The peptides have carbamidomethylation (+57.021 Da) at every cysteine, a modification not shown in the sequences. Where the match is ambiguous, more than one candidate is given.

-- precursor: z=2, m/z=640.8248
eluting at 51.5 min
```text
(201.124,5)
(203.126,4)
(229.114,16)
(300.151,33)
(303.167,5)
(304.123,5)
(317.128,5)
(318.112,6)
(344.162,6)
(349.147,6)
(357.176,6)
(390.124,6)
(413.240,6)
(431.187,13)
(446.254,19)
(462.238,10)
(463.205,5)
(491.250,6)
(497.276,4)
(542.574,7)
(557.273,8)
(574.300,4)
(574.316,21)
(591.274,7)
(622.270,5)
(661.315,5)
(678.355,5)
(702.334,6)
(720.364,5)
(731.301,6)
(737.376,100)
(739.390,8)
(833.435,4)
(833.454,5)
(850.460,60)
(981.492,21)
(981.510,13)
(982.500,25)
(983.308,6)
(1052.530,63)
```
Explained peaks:
| m/z | ion |
|---|---|
| 446.254 | y4 |
| 574.316 | y5 |
| 737.376 | y6 |
| 850.460 | y7 |
| 981.510 | y8 |
| 491.250 | y8++ |
| 1052.530 | y9 |
| 229.114 | b2 |
| 300.151 | b3 |
| 431.187 | b4 |
| 833.435 | y7-NH3 |
| 574.300 | y10-H2O++ |
| 201.124 | a2 |
| 349.147 | int YQG |
Putative IDs: {"DIAMLYQGLEK": "99%"}
Mods: none; Molecular formula: C57H93N13O18S; Theoretical neutral mass: 1279.6482 Da; Backbone bonds with an ion: 6 of 10; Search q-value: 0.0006; Precursor neutral mass: 1279.635 Da; Stretches of unproven order: D1-I2, G8-K11

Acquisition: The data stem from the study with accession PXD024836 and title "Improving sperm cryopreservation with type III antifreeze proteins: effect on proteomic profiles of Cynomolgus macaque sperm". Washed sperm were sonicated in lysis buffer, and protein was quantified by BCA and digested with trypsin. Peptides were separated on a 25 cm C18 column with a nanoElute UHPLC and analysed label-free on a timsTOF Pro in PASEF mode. The sample: organism: Macaca fascicularis; material: sperm. Protein digestion was performed with trypsin. The instrument in this experiment was timsTOF Pro.